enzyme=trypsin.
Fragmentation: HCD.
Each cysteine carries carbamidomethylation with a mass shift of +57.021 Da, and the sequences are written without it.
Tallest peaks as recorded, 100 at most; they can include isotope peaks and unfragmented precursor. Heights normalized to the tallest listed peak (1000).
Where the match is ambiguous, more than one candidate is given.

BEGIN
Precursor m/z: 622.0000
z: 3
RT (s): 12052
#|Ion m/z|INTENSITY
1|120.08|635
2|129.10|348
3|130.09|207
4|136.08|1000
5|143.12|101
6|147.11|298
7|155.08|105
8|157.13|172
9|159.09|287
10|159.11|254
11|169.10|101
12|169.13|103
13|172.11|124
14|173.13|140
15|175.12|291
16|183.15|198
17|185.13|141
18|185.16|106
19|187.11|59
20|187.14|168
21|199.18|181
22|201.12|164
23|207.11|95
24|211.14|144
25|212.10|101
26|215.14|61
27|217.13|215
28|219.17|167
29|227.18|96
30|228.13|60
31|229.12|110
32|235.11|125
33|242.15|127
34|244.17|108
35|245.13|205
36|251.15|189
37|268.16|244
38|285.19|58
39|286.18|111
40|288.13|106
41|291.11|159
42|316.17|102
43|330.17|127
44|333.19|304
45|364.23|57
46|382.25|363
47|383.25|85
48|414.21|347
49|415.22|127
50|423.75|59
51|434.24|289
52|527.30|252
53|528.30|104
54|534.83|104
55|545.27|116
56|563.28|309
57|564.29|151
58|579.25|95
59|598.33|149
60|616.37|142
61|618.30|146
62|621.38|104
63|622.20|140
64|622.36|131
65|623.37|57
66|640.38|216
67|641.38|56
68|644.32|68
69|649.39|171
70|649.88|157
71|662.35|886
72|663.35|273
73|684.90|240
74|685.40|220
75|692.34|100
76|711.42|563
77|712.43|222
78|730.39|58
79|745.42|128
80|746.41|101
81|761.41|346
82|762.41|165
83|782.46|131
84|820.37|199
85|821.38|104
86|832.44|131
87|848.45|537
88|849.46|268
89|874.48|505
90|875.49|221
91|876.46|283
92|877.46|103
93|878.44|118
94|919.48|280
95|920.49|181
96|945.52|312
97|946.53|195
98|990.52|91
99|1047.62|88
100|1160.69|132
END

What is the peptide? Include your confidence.
YIHILAYAASVVETWK [99%]

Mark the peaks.
y1-H2O = 129.10, y1-NH3 = 130.09, imm(Y) = 136.08, y1 = 147.11, int LA-CO = 157.13, imm(W) = 159.09, int SV-CO = 159.11, int SV-H2O = 169.10, int LA = 185.13, int SV = 187.11, int IL-CO = 199.18, int VE-CO = 201.12, int AY-CO = 207.11, int IL = 227.18, int VE = 229.12, int AY = 235.11, int IH = 251.15, int SVV-H2O = 268.16, int SVV = 286.18, int TW = 288.13, y2-NH3 = 316.17, int VET = 330.17, y2 = 333.19, int IHI = 364.23, b3 = 414.21, int SVVE = 415.22, y3 = 434.24, b4 = 527.30, b4 isotope = 528.30, y4-H2O = 545.27, y4 = 563.28, b5 = 640.38, y5 = 662.35, y5 isotope = 663.35, b6 = 711.42, b6 isotope = 712.43, y6 = 761.41, y6 isotope = 762.41, y7 = 848.45, y7 isotope = 849.46, b7 = 874.48, b7 isotope = 875.49, y8 = 919.48, y8 isotope = 920.49, b8 = 945.52, y9 = 990.52

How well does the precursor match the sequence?
Compared with the calculated m/z (622.0050), the error amounts to -8.0 ppm.

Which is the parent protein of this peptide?
Negative elongation factor C/D (NELFCD, Q8IXH7), residues 356 to 371.

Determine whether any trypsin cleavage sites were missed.
None present.

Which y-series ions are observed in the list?
y1, y2, y3, y4, y5, y6, y7, y8 and y9.